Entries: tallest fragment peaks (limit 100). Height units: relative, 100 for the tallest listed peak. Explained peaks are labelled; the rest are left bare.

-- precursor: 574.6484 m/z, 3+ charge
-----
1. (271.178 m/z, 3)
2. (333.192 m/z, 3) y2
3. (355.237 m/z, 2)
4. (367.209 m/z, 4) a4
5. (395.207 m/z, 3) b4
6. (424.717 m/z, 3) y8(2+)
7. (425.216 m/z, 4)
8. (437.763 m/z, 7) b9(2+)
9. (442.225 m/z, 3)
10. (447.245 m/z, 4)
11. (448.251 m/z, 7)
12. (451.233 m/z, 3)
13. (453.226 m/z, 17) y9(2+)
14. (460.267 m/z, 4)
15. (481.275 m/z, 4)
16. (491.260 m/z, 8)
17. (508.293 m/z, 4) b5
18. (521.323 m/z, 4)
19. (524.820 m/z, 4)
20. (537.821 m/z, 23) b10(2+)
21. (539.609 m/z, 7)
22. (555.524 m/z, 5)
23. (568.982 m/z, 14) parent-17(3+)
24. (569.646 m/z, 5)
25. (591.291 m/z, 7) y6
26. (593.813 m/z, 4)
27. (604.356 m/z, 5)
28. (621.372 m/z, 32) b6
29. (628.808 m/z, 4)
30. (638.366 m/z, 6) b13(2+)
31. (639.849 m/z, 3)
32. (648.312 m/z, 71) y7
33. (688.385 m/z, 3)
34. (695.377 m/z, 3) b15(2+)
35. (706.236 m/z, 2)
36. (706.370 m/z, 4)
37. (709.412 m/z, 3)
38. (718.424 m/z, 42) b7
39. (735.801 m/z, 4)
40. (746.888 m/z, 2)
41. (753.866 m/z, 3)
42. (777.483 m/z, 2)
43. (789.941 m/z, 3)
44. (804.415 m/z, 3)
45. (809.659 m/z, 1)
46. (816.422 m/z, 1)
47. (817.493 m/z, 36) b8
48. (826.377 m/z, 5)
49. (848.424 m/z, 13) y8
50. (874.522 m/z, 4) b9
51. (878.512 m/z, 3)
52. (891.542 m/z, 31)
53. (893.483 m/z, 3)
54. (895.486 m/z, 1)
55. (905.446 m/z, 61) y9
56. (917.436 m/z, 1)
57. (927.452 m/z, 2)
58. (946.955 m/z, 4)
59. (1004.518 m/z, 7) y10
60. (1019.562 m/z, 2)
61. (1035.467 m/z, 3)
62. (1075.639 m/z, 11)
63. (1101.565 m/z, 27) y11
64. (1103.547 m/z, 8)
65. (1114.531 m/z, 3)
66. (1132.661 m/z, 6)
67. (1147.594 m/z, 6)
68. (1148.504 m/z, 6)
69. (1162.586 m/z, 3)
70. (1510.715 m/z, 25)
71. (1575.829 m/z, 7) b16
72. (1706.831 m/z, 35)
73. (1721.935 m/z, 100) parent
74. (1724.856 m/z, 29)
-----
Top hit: GTHVIIPVGK(lac)GGSGGWK
ID confidence: fairly high, 90%
Alternatives: -
Mods: lactylation on K10 | Calculated monoisotopic mass: 1720.9261 Da | Precursor mass error: -1.6 ppm | Bonds covered: 11 of 16 | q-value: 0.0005 | Neutral mass: 1720.923 Da | Order not shown by the fragments: G1-V4, G12-S13

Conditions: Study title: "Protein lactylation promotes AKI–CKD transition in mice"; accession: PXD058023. The sample derives from Mus musculus. Recorded for this sample: material: kidney. Digestion was done with trypsin. The mass spectrometer used for acquisition was timsTOF Pro. Note that fragments of known charge are reported as if singly charged.